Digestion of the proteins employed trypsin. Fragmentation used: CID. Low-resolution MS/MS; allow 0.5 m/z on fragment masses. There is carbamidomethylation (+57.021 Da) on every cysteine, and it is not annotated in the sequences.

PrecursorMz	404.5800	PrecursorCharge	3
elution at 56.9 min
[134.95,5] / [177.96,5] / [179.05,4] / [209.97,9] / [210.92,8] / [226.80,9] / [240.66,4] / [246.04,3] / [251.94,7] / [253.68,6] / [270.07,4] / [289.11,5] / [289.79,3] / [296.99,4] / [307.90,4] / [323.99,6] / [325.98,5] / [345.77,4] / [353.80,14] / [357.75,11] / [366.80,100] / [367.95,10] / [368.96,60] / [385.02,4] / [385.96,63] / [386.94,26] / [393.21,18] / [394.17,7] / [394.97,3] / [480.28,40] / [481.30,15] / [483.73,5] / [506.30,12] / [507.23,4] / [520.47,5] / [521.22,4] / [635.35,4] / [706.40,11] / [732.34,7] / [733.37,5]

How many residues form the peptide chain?
The peptide is 10 residues long.

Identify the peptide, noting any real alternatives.
RIPIPELFAR [very strong]

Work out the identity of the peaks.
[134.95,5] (unassigned) / [177.96,5] (unassigned) / [179.05,4] (unassigned) / [209.97,9] (unassigned) / [210.92,8] (unassigned) / [226.80,9] (unassigned) / [240.66,4] (b4²⁺) / [246.04,3] (y2) / [251.94,7] (unassigned) / [253.68,6] (y4²⁺) / [270.07,4] (b2) / [289.11,5] (b5²⁺) / [289.79,3] (unassigned) / [296.99,4] (unassigned) / [307.90,4] (unassigned) / [323.99,6] (unassigned) / [325.98,5] (unassigned) / [345.77,4] (unassigned) / [353.80,14] (b6²⁺) / [357.75,11] (y6-H2O²⁺) / [366.80,100] (y6²⁺) / [367.95,10] (unassigned) / [368.96,60] (unassigned) / [385.02,4] (unassigned) / [385.96,63] (unassigned) / [386.94,26] (unassigned) / [393.21,18] (y3) / [394.17,7] (y3+i) / [394.97,3] (unassigned) / [480.28,40] (b4) / [481.30,15] (b4+i) / [483.73,5] (b8²⁺) / [506.30,12] (y4) / [507.23,4] (y4+i) / [520.47,5] (unassigned) / [521.22,4] (unassigned) / [635.35,4] (y5) / [706.40,11] (b6) / [732.34,7] (y6) / [733.37,5] (unassigned)

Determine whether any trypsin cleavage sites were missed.
It contains 1, located after R1.

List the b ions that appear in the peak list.
b2, b4, b5, b6 and b8.